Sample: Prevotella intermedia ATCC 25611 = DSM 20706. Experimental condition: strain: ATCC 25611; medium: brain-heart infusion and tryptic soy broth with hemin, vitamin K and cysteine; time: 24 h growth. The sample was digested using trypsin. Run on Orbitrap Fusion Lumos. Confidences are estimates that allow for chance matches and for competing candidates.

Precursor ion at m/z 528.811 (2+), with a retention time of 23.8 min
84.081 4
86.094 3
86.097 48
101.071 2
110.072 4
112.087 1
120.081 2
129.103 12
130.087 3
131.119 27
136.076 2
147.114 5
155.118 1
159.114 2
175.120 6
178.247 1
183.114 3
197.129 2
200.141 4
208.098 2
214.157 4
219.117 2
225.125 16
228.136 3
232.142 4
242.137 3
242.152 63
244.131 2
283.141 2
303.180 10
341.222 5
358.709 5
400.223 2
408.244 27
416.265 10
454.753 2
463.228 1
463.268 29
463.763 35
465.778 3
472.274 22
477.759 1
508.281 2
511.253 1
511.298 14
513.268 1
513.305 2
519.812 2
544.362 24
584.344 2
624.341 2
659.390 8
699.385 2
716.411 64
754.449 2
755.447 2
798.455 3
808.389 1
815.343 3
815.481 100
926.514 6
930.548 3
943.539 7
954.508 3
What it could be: {"IQVGDKLAGR": "almost certain, 99%"}
Mods: none
Monoisotopic mass: 1055.6087 Da
Share of listed intensity explained: 82%
Backbone bonds with an ion: 9 of 9
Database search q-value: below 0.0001
Source protein: DNA-directed RNA polymerase subunit beta (rpoB, A0A2D3LHQ5)
Neutral mass: 1055.607 Da
Peak identities: y1 (175.120), y2 (232.142), y3 (303.180), y4 (416.265), y5 (544.362), y6 (659.390), y7 (716.411), y7 2+ (358.709), y8 (815.481), y8 2+ (408.244), y9 (943.539), y9 2+ (472.274), b2 (242.152), b3 (341.222), b5 (513.268), b7 (754.449), y7-NH3 (699.385), y8-NH3 (798.455), y9-NH3 (926.514), y9-H2O 2+ (463.268), y9-NH3 2+ (463.763), b2-NH3 (225.125), b6-NH3 (624.341), a2 (214.157), p-H2O 2+ (519.812), int(QV-CO) (200.141), int(QV) (228.136), int(DK) (244.131), int(VGDK) (400.223), imm K-NH3 (84.081), imm L/I (86.097), imm Q (101.071), imm R-NH3 (112.087)